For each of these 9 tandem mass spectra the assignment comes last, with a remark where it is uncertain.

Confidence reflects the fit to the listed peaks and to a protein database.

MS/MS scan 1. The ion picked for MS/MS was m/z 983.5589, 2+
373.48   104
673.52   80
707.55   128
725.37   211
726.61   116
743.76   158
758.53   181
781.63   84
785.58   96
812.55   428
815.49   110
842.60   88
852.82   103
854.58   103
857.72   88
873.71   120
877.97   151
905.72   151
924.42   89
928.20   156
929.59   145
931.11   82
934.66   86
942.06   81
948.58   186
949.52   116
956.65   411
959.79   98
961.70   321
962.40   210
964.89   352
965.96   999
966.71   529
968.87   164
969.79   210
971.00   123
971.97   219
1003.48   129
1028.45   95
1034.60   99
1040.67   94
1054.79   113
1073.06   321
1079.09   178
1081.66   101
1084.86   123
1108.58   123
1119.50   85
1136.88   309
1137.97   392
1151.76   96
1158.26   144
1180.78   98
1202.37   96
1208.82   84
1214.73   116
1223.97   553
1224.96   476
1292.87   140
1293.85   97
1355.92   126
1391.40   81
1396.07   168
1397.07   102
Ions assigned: none
Best candidate: not identified

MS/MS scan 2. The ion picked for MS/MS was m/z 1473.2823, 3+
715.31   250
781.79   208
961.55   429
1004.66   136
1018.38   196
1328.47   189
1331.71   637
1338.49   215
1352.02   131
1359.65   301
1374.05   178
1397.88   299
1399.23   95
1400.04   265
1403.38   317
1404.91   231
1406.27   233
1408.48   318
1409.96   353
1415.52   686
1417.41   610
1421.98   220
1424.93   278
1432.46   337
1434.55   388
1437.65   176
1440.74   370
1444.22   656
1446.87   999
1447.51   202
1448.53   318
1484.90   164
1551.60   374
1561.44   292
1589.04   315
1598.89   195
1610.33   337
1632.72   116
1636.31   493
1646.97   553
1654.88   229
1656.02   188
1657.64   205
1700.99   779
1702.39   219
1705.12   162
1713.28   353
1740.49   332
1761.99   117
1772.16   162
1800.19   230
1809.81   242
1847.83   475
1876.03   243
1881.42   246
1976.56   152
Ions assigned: none
Best candidate: none found

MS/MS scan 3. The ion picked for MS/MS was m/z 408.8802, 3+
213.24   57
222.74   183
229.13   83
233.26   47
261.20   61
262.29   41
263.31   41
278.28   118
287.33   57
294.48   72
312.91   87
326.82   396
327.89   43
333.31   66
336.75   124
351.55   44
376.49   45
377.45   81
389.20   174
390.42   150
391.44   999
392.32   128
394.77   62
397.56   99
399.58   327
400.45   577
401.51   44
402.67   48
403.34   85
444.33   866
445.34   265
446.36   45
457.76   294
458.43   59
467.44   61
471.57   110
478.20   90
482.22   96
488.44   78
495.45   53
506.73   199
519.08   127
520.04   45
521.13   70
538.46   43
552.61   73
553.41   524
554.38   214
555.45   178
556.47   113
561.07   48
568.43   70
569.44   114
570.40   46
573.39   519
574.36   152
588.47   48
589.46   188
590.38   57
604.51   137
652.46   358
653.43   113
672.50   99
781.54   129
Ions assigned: y4(2+) (222.74) | y5(2+) (287.33) | b6(2+) (326.82) | y6(2+) (336.75) | b7(2+) (391.44) | y4 (444.33) | y4 isotope (445.34) | b5 (553.41) | b5 isotope (554.38) | y5 (573.39) | y5 isotope (574.36) | b6 (652.46) | b6 isotope (653.43) | y6 (672.50) | b7 (781.54)
Best candidate: KGGFYVEPEAK (prob. 80%)

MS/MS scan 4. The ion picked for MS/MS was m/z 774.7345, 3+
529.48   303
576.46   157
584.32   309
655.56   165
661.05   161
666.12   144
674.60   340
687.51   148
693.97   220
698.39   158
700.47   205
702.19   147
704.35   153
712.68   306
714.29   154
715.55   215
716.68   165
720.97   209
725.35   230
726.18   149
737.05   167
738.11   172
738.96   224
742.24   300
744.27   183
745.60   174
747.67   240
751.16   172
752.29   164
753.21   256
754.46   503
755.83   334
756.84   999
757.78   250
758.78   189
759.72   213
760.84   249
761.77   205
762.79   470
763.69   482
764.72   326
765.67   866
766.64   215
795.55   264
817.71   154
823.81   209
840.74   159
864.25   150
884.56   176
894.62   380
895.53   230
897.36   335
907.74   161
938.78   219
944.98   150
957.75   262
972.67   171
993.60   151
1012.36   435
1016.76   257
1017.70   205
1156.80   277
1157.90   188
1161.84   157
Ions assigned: none
Best candidate: none found

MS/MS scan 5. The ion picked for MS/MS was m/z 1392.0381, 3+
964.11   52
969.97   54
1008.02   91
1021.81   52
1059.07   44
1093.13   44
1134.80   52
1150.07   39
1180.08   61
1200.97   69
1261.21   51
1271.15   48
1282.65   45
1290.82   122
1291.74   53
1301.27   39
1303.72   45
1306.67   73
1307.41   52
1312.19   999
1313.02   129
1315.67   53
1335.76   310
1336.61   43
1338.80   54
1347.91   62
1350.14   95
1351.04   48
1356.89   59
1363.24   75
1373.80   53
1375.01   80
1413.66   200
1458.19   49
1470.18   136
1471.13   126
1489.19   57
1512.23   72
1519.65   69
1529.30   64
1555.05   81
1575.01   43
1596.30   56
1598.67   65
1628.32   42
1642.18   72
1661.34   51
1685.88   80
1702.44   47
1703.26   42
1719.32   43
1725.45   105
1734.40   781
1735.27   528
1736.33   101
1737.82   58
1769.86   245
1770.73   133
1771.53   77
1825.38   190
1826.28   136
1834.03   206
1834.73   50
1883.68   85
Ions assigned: none
Best candidate: not identified

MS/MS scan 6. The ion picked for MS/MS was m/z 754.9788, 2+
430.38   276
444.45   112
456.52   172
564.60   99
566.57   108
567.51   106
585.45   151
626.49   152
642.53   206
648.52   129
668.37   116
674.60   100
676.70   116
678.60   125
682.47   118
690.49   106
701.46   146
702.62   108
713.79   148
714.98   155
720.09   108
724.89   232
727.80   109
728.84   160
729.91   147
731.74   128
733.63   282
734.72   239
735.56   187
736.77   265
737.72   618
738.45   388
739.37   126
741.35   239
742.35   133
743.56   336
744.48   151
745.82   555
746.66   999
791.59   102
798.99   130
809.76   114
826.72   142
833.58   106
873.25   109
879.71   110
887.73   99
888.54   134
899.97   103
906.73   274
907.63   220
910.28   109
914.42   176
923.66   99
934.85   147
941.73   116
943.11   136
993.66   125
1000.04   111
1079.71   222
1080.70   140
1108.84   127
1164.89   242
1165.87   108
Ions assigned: none
Best candidate: none found

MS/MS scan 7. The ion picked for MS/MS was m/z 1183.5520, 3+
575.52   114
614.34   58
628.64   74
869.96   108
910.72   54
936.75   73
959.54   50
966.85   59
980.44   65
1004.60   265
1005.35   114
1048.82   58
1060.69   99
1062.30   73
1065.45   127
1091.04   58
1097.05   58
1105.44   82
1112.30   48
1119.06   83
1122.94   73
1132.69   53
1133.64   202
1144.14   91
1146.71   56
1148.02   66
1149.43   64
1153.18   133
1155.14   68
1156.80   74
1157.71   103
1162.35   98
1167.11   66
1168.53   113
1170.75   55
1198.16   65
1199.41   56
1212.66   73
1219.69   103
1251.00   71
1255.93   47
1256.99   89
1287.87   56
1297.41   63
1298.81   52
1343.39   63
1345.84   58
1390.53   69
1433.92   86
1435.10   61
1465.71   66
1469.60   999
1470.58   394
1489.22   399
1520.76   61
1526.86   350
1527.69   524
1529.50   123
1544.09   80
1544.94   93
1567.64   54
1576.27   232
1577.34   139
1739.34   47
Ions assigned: none
Best candidate: no peptide assigned

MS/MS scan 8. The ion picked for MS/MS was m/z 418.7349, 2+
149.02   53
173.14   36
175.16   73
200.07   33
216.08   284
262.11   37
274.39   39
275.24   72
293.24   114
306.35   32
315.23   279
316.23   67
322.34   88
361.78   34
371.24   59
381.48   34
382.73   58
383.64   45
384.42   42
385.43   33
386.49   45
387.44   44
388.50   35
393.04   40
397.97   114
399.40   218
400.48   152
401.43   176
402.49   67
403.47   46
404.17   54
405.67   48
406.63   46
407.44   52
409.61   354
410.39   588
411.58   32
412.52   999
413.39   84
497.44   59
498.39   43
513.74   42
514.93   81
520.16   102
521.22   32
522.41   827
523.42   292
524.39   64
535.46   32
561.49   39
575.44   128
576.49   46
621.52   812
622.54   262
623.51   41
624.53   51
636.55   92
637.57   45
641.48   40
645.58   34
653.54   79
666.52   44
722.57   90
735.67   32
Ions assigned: y1 (175.16) | b2 (216.08) | b3 (315.23) | y2 (322.34) | precursor-18(2+) (409.61) | y4 (522.41) | y4 isotope (523.42) | y5 (621.52) | y5 isotope (622.54)
Best candidate: TNVTVFR (prob. 55%)

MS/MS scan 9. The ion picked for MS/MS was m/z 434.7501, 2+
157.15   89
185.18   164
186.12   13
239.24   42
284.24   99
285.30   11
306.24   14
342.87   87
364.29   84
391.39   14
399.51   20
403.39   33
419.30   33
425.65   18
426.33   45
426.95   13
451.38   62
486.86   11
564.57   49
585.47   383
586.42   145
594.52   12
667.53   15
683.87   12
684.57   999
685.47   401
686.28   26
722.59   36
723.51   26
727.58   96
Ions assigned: a2 (157.15) | b2 (185.18) | b3 (284.24) | y5(2+) (342.87) | a4 (403.39) | y4 (585.47) | y4 isotope (586.42) | y5 (684.57) | y5 isotope (685.47) | b6 (722.59)
Best candidate: ALVFYQK (prob. 90%)
Elemental formula: C43H65N9O10
Precursor mass error: +0.2 ppm
Backbone bonds with an ion: 3 of 6
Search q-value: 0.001

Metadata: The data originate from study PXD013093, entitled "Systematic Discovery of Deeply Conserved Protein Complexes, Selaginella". Sampled organism(s): Selaginella moellendorffii. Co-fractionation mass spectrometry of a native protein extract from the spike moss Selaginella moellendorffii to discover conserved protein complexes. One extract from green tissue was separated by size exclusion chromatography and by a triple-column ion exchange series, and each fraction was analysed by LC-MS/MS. Proteolysis: trypsin. Instrument for these spectra: Orbitrap Fusion Lumos. Expect fragment mass errors of up to 0.5 m/z.